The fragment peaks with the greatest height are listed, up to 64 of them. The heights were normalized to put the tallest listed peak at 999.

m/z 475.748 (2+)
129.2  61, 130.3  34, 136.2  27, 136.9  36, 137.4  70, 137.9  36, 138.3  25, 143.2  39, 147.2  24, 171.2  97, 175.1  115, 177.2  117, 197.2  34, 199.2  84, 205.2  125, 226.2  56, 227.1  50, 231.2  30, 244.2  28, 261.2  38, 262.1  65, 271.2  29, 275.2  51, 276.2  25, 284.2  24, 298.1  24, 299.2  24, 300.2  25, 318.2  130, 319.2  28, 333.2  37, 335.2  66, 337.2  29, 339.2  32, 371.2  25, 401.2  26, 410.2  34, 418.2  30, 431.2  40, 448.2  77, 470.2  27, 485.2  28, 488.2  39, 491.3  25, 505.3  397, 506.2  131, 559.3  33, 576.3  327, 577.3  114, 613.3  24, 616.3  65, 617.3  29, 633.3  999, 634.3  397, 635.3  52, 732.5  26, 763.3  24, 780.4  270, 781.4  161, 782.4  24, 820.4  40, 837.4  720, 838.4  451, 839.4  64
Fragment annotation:
143.2	a2
171.2	b2
175.1	y1
300.2	b3-H2O
318.2	b3
335.2	y2
431.2	y3-NH3
448.2	y3
485.2	b6-H2O
488.2	y4-NH3
505.3	y4
506.2	y4+i
559.3	y5-NH3
576.3	y5
577.3	y5+i
633.3	y6
634.3	y6+i
763.3	y7-NH3
780.4	y7
781.4	y7+i
820.4	y8-NH3
837.4	y8
838.4	y8+i
ID: LGFGAGLC(+57.02)R
Match confidence: very strong
Calculated monoisotopic mass: 949.4804 Da
Intensity explained: 74%
From protein: Methyltransferase type 11 (Tery_2173, Q113B9)
Species: Trichodesmium erythraeum

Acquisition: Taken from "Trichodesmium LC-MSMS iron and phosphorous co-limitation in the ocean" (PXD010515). Sample organism: Trichodesmium erythraeum IMS101. Sample conditions: strain: IMS101. Cleaved with trypsin. Which instrument? Orbitrap Fusion. Fragment tolerance: 0.5 m/z.